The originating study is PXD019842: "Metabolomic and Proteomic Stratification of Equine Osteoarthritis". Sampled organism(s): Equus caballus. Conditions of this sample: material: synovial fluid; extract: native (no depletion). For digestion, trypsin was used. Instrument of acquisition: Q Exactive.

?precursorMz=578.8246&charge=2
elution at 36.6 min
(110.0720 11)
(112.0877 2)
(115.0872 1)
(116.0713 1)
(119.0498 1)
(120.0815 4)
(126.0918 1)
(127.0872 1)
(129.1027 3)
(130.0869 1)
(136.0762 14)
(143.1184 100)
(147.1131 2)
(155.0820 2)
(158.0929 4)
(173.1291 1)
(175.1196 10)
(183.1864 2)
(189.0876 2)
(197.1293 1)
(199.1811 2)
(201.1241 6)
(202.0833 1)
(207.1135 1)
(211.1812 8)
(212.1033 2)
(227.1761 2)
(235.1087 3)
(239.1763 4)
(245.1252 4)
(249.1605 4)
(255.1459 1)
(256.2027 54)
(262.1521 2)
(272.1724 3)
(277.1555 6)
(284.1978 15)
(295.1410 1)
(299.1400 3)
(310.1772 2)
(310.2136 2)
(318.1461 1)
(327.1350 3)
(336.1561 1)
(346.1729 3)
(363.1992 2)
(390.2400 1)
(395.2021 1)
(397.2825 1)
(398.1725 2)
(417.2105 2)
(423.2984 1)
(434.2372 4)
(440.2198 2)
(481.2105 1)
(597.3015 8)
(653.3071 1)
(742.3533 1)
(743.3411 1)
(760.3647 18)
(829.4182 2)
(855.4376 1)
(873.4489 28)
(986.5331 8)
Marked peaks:
y1: 175.12
y2: 262.15
y3: 363.20
y4: 434.24
y5: 597.30
y6: 760.36
y7: 873.45
y8: 986.53
b2: 284.20
b3: 397.28
y1-NH3: 158.09
y2-NH3: 245.13
y3-NH3: 346.17
y4-NH3: 417.21
y6-H2O: 742.35
y6-NH3: 743.34
y7-H2O: 855.44
a1: 143.12
a2: 256.20
internal TS: 189.09
internal LI-CO: 199.18
internal YA-CO: 207.11
internal LI: 227.18
internal YA: 235.11
internal IY-CO: 249.16
internal IY: 277.16
internal YY-CO: 299.14
internal YAT-H2O: 318.15
internal YY: 327.14
internal YAT: 336.16
internal LIY: 390.24
internal YYA: 398.17
internal IYY: 440.22
imm(R-NH3): 112.09
imm(Y): 136.08
Putative peptide: [Carbamidomethyl]-LLIYYATSR
Estimated confidence: 85%
Competing matches: something unlisted (prob. 15%)
Mods: carbamidomethylation on the N-terminus; Molecular formula: C54H85N13O15; Monoisotopic mass: 1155.6288 Da; Precursor error: +5.0 ppm; Bond coverage: 8 of 8; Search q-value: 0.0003; Protein match: Immmunoglobulin lambda light chain variable region (IGL, A0A0A1E9A8); Protein positions: 65-73; Organism: Equus caballus; Stretches of unproven order: none